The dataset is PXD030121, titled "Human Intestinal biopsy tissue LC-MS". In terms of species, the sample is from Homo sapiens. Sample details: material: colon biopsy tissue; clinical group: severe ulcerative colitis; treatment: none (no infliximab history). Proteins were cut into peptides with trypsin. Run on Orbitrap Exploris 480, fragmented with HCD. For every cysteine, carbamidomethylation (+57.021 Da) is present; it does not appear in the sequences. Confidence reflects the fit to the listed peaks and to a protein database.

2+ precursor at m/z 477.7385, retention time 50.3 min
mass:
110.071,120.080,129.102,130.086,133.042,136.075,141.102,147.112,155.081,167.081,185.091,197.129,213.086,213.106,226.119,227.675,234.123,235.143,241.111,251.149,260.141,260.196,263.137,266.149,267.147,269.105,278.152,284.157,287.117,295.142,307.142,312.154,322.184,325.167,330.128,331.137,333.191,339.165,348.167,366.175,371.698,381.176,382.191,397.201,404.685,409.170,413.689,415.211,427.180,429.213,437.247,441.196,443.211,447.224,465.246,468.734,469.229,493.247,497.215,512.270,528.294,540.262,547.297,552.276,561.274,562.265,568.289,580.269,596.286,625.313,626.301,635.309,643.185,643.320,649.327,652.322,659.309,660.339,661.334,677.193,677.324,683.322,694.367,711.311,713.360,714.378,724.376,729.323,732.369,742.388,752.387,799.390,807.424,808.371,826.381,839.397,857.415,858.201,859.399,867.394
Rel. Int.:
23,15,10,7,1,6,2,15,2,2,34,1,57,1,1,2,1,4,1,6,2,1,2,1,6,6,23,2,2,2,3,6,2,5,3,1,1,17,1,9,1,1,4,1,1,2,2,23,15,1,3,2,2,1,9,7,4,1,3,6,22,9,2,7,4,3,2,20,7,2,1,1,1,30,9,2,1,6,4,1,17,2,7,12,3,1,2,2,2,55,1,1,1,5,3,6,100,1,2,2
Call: PDVDLHMK, probability 99%
Modifications: none
Elemental formula: C41H67N11O13S
Calculated mass: 953.4641 Da
Precursor error: -1.7 ppm
Explained intensity: 75%
Backbone bonds with an ion: 7 of 7
Protein: Neuroblast differentiation-associated protein AHNAK (AHNAK, Q09666)
Protein positions: 949-956
Peaks accounted for:
857.415: y7
213.086: b2
742.388: y6
185.091: a2
643.320: y5
110.071: immonium H
278.152: y2
415.211: y3
528.294: y4
677.324: b6
339.165: b6++
147.112: y1
427.180: b4
129.102: y1-H2O
649.327: a6
366.175: DLH internal
540.262: b5
465.246: VDLH internal
468.734: parent-H2O++
130.086: y1-NH3
312.154: b3
839.397: y7-H2O
512.270: a5
269.105: HM internal
251.149: LH internal
382.191: LHM internal
330.128: DVD internal
497.215: DLHM internal
409.170: b4-H2O
260.141: y2-H2O
724.376: y6-H2O
284.157: a3
443.211: DVDL internal
625.313: y5-H2O
659.309: b6-H2O
371.698: y6++
429.213: y7++
404.685: b7++
397.201: y3-H2O
241.111: HM-CO internal